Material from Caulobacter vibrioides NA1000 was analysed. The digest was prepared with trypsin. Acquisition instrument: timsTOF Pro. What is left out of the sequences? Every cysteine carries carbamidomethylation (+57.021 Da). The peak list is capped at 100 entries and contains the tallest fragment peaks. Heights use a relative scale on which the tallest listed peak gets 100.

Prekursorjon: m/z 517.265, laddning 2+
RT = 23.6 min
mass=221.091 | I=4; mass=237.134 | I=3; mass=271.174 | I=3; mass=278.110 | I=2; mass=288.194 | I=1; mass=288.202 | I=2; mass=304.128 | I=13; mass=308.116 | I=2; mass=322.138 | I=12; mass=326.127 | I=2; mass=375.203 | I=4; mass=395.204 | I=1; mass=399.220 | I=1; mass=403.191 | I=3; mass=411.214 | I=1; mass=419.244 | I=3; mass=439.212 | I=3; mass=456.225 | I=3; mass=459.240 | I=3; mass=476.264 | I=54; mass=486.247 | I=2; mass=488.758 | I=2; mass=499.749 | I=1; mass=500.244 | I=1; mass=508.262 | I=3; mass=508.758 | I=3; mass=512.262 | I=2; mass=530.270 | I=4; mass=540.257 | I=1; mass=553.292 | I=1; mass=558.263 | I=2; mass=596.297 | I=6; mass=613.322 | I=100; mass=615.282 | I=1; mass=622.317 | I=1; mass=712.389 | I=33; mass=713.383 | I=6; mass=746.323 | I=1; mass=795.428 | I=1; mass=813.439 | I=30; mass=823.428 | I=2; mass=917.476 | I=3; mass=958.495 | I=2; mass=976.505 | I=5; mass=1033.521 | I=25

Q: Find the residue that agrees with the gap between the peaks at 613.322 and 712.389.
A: The peaks are 99.067 apart, matching valine (V) with residue mass 99.068.

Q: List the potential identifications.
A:
- GYTVHGMLR	very high

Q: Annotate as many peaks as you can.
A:
- 221.091: b2+
- 237.134: int VH
- 271.174: y2-NH3+
- 288.202: y2+
- 304.128: b3-H2O+
- 322.138: b3+
- 326.127: int HGM
- 395.204: int TVHG
- 403.191: b4-H2O+
- 419.244: y3+
- 439.212: int HGML
- 459.240: y4-NH3+
- 476.264: y4+
- 488.758: y8++
- 508.262: parent-H2O++
- 508.758: parent-NH3++
- 530.270: a5+
- 540.257: b5-H2O+
- 558.263: b5+
- 596.297: y5-NH3+
- 613.322: y5+
- 615.282: b6+
- 712.389: y6+
- 746.323: b7+
- 795.428: y7-H2O+
- 813.439: y7+
- 958.495: y8-H2O+
- 976.505: y8+
- 1033.521: parent+

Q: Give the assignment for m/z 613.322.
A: m/z 613.322 is due to y5+, that is, the last 5 residues (HGMLR), charge 1+.

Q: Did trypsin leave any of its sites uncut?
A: No, none.